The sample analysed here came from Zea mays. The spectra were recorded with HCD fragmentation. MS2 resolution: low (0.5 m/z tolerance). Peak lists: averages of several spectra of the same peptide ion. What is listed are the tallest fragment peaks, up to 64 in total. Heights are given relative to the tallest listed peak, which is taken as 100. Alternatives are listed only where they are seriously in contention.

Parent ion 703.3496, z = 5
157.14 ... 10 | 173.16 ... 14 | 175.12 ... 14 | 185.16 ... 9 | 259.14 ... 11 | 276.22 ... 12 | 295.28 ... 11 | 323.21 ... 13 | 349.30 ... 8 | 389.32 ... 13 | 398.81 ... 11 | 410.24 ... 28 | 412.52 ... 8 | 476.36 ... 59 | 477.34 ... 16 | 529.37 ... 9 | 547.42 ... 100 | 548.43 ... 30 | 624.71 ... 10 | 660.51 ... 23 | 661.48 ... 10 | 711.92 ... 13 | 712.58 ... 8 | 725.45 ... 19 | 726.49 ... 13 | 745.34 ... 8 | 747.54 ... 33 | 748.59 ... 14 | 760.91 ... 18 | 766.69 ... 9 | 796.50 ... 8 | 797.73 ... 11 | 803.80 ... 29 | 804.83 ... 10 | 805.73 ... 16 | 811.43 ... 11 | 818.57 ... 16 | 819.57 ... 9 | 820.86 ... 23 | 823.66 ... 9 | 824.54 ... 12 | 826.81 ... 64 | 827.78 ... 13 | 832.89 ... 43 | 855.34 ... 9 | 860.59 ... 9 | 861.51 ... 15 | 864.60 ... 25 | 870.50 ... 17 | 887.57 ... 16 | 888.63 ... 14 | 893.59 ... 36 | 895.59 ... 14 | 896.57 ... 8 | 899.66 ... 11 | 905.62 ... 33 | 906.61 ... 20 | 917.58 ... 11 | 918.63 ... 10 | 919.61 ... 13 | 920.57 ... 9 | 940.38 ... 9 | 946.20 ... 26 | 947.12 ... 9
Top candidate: GGAHSPFAVAISEEERHTQQM(+15.99)QSISASLASLTR (prob. 0.99)
Modified residues: oxidation on M21 | Chemical formula: C147H238N46O52S | Calculated monoisotopic mass: 3511.7114 Da | Bonds covered: 14 of 32 | Protein match: Phosphoenolpyruvate carboxykinase (ATP) (Q9SLZ0) | Organism: Zea mays
Peak identities: y5 547.42; y4 476.36; y7 747.54; y9 905.62; y5 M+1 548.43; b5 410.24; y6 660.51; y9 M+1 906.61; b8 725.45; y9-H2O 887.57; y4 M+1 477.34; y8 818.57; y1 175.12; b10 895.59; y7 M+1 748.59; b4 323.21; y3 389.32; b9 824.54; y2 276.22; a4 295.28; y6 M+1 661.48; y8 M+1 819.57; y5-H2O 529.37; b10 M+1 896.57; a9 796.50